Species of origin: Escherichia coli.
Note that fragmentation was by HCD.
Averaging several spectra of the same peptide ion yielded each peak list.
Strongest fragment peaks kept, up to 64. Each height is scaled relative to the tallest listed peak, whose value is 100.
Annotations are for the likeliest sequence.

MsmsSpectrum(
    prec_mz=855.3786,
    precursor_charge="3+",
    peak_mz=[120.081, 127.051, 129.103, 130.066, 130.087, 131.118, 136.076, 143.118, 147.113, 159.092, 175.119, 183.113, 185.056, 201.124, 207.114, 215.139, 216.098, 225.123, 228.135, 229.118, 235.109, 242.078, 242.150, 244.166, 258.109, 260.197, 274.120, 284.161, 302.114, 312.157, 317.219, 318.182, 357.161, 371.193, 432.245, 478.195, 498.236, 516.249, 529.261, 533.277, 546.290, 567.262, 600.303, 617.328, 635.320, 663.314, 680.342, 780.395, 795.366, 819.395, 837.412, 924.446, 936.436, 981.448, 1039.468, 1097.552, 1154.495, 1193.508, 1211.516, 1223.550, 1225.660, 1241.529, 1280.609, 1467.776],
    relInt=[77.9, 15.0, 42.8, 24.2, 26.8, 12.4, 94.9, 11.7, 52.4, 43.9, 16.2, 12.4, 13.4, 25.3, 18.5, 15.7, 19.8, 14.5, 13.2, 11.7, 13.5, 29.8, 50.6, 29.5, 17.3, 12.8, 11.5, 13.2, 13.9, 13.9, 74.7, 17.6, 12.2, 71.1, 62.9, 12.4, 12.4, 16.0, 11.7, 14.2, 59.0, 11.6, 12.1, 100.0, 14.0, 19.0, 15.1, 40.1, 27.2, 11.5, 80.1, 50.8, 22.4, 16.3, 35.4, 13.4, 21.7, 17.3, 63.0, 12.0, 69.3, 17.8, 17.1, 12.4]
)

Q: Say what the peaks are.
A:
| m/z | ion |
|---|---|
| 120.081 | imm(F) |
| 129.103 | y1-H2O+ |
| 130.087 | y1-NH3+ |
| 136.076 | imm(Y) |
| 143.118 | a2+ |
| 147.113 | y1+ |
| 159.092 | imm(W) |
| 201.124 | internal DL-CO |
| 207.114 | internal YA-CO |
| 216.098 | internal TN |
| 229.118 | internal DL |
| 235.109 | internal YA |
| 260.197 | y2+ |
| 274.120 | internal DW-CO |
| 302.114 | internal DW |
| 317.219 | y3+ |
| 318.182 | b3+ |
| 432.245 | y4+ |
| 478.195 | internal TNFD |
| 516.249 | b5-NH3+ |
| 529.261 | y5-NH3+ |
| 533.277 | b5+ |
| 546.290 | y5+ |
| 600.303 | y6-NH3+ |
| 617.328 | y6+ |
| 663.314 | b6-NH3+ |
| 680.342 | b6+ |
| 780.395 | y7+ |
| 795.366 | b7+ |
| 837.412 | y8+ |
| 924.446 | y9+ |
| 981.448 | b8+ |
| 1039.468 | y10+ |
| 1154.495 | y11+ |
| 1193.508 | y12-H2O+ |
| 1211.516 | y12+ |

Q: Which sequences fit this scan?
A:
1. IGFTNFDWGSDLGDDSGYANN[Deamidated]GIK | 0.99

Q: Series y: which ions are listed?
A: y1, y2, y3, y4, y5, y6, y7, y8, y9, y10, y11 and y12.

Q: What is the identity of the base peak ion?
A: m/z 617.328 is assigned as y6+, that is, the last 6 residues (ANNGIK), charge 1+.